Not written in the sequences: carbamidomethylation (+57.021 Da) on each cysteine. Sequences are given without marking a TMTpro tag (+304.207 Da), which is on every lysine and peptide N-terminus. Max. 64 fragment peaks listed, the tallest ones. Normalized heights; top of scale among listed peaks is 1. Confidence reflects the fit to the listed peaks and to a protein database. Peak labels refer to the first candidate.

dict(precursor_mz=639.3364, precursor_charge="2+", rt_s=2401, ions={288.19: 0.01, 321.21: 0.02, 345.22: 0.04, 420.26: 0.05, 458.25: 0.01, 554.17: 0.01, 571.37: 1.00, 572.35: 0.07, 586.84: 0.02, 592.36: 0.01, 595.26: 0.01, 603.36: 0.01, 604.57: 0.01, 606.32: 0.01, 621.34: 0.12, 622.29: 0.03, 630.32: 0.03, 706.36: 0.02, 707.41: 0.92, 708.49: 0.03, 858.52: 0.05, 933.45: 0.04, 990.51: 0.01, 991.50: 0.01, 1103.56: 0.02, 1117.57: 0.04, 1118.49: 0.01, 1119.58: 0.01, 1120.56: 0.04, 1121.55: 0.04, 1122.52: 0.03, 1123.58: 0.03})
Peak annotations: [(345.22, "y3 +AVR"), (571.37, "y5 +PE"), (858.52, "y8 +ATD"), (420.26, "b1 +D"), (592.36, "b3 +AT"), (707.41, "b4 +D"), (933.45, "b6 +PE"), (1103.56, "b8 +AV"), (630.32, "p-H2O^2"), (572.35, "y5 13C"), (708.49, "b4 13C")]
Peptide matches:
  DATDPEAVR: confident
Calculated monoisotopic mass: 1276.6584 Da
Mass error: -0.1 ppm
Explained intensity: 81%
Backbone bonds with an ion: 5 of 8
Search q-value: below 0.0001
From protein: Uncharacterized protein (KY5_1572, A0A291Q498)
Residues: 50-58
Species: Streptomyces formicae

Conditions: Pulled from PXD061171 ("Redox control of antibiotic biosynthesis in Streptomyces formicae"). The sample analysed here came from Streptomyces formicae. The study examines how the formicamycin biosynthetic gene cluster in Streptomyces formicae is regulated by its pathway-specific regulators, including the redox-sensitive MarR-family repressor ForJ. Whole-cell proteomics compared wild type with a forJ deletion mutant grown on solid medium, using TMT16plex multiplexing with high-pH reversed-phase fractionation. Conditions of this sample: material: whole-cell biomass; medium: SFM agar; time: 5 days growth. Digestion: trypsin. Fragment spectra were generated by CID and measured on Orbitrap Eclipse. Fragment m/z values are accurate only to about 0.5.